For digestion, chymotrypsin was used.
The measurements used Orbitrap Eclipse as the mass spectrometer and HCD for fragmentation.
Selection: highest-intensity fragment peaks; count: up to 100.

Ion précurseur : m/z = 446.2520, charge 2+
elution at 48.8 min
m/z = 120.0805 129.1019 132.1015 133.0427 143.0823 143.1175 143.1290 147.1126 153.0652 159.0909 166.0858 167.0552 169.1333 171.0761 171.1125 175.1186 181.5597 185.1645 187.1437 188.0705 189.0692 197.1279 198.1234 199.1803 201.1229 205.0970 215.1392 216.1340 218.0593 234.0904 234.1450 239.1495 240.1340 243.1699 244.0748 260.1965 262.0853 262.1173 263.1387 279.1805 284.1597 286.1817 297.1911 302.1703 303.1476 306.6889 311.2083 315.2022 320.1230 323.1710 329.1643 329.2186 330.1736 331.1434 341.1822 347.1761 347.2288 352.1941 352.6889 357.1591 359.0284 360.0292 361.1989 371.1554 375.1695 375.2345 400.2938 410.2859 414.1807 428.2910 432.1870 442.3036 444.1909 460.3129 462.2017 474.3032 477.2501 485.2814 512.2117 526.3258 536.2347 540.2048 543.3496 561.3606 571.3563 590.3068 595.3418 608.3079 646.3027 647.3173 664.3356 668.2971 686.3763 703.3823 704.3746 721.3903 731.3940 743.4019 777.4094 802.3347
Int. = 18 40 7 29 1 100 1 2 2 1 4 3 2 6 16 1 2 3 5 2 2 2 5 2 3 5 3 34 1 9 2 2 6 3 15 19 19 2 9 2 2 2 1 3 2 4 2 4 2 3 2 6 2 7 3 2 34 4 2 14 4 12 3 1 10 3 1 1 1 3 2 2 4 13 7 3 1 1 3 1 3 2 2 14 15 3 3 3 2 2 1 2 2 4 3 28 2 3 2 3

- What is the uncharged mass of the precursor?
  The expression (m/z − 1.00728) × 2 evaluates to 890.489 Da.

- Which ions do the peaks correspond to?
  143.1175 (a2), 216.1340 (int. SK), 347.2288 (y3), 133.0427 (imm C(cam)), 721.3903 (y6), 260.1965 (y2), 262.0853 (int. C(+57.02)T), 171.1125 (b2), 244.0748 (int. C(+57.02)T-H2O), 357.1591 (int. IC(+57.02)T-H2O), 561.3606 (y5), 460.3129 (y4), 375.1695 (int. IC(+57.02)T), 234.0904 (int. C(+57.02)T-CO), 462.2017 (int. C(+57.02)TIS), 132.1015 (y1), 331.1434 (b3), 329.2186 (y3-H2O), 187.1437 (int. TI-CO), 198.1234 (int. SK-H2O), 352.1941 (y6-H2O^2), 703.3823 (y6-H2O), 361.1989 (y6^2), 215.1392 (int. TI), 201.1229 (int. IS), 243.1699 (y2-NH3), 302.1703 (int. TIS), 284.1597 (int. TIS-H2O), 543.3496 (y5-H2O), 442.3036 (y4-H2O), 197.1279 (int. TI-H2O), 352.6889 (y6-NH3^2), 432.1870 (b4), 303.1476 (a3), 414.1807 (b4-H2O)

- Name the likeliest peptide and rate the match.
  * GIC(+57.02)TISKL, 99%

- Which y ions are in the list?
  y1, y2, y3, y4, y5 and y6.